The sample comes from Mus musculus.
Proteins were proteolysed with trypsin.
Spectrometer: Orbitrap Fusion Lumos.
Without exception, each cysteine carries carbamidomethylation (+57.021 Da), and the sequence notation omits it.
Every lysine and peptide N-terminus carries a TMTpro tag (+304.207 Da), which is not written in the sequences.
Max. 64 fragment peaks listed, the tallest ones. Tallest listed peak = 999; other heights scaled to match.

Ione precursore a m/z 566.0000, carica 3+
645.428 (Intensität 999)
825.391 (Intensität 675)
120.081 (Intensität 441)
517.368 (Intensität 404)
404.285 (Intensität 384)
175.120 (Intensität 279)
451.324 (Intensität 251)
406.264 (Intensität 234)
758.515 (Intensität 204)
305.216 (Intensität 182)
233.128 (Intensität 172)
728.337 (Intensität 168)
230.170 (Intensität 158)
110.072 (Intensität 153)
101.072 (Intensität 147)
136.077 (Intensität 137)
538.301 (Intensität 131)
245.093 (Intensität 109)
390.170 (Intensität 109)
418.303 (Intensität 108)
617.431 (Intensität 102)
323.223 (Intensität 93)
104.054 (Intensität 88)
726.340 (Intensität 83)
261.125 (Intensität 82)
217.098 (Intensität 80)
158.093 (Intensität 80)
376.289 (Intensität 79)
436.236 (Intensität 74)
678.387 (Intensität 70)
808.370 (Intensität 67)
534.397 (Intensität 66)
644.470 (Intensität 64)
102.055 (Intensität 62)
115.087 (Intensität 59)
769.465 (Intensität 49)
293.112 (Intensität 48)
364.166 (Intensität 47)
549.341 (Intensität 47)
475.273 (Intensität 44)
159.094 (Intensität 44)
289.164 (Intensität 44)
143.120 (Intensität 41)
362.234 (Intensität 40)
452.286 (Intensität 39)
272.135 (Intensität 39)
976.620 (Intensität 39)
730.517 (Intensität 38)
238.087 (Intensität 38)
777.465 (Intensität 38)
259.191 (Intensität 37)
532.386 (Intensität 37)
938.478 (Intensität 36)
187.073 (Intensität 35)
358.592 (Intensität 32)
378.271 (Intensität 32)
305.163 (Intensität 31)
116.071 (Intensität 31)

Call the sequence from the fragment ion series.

Charge 3+ and m/z 566.0000 put the neutral mass of the precursor at 1694.978 Da.

y series, reading in from the C-terminus, initial value water plus a proton (19.018):
y1 175.120: +156.102 = R
y2 289.164: +114.044 = N
y3 436.236: +147.072 = F
y5 728.337: +292.101 = a mass that would fit E + Y
y6 825.391: +97.054 = P
y7 938.478: +113.087 = L/I
Difference between MH+ and the last y ion: 757.51 = an unresolved gap

The b-ion series, read from the N-terminus, with a start of 1.007 (one proton):
b1 404.285: +403.278 = V with the terminal +304.21
b2 517.368: +113.083 = L/I
b3 645.428: +128.060 = Q
b4 758.515: +113.087 = L/I

Putting the steps together: VLQLLP[292.101 Da]FNR. This is not a full sequence. L is written for L/I.

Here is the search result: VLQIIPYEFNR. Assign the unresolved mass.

292.101 Da is YE, whose residues add up to 292.106.
Total: 1694.968 Da calculated, 1694.978 Da from the precursor.

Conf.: 99%
Peaks accounted for:
b3+: 645.428
y6+: 825.391
imm F: 120.081
b2+: 517.368
b1+: 404.285
y1+: 175.120
b4+: 758.515
whole tag: 305.216
internal PY-CO: 233.128
y5+: 728.337
imm Q: 101.072
imm Y: 136.077
internal PYE: 390.170
a3+: 617.431
internal PY: 261.125
y1-NH3+: 158.093
a1+: 376.289
y3+: 436.236
y6-NH3+: 808.370
imm E: 102.055
internal YE: 293.112
y2+: 289.164
internal QIIP: 452.286
y2-NH3+: 272.135
a4+: 730.517
y7+: 938.478